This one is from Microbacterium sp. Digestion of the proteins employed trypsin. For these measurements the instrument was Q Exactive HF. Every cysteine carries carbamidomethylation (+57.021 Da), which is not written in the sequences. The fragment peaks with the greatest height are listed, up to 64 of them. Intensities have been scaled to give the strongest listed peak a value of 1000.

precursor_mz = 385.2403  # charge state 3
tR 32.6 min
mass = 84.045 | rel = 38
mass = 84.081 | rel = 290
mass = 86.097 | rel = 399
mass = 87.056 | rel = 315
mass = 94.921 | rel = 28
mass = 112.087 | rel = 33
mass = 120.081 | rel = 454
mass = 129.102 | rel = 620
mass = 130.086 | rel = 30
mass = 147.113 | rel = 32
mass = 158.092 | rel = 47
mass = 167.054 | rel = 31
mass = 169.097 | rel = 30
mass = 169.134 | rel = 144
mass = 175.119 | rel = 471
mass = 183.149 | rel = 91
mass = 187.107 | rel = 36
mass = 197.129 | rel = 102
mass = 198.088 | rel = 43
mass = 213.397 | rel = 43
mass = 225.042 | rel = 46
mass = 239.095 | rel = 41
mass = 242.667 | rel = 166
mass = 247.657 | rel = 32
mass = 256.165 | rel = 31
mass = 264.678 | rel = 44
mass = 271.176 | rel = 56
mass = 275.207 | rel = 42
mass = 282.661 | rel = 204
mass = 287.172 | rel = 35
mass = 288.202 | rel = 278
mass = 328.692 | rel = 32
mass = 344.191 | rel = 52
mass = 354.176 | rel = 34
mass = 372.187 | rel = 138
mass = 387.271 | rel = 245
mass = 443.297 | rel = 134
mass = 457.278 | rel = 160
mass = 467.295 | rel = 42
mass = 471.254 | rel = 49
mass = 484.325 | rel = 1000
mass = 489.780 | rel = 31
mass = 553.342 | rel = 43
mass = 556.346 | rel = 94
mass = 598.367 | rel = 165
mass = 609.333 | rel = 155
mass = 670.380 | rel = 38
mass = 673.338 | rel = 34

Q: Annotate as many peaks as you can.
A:
* 175.119 = y1 +R
* 288.202 = y2 +L
* 387.271 = y3 +V
* 484.325 = y4 +P
* 242.667 = y4^2+
* 598.367 = y5 +N
* 457.278 = b5
* 556.346 = b6 +V
* 158.092 = y1-17
* 271.176 = y2-17
* 467.295 = y4-17
* 169.134 = PV-28 internal
* 197.129 = PV internal
* 344.191 = KGSA internal
* 372.187 = SAVN internal
* 84.081 = immonium K-17
* 86.097 = immonium L/I
* 87.056 = immonium N
* 112.087 = immonium R-17

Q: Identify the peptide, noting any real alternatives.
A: IKGSAVNPVLR
P(correct): 95%
Not ruled out: none

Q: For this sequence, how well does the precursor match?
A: Calc. m/z 385.2399, error +1.0 ppm.

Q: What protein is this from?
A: Isocitrate dehydrogenase [NADP] (NS220_11860, A0A147EVQ0, Microbacterium testaceum), residues 129 to 139 (other genes whose proteins hold it: 6).

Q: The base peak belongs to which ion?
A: m/z 484.325 is due to y4, that is, the last 4 residues (PVLR), charge 1+.

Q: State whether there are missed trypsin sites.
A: 1, after K2.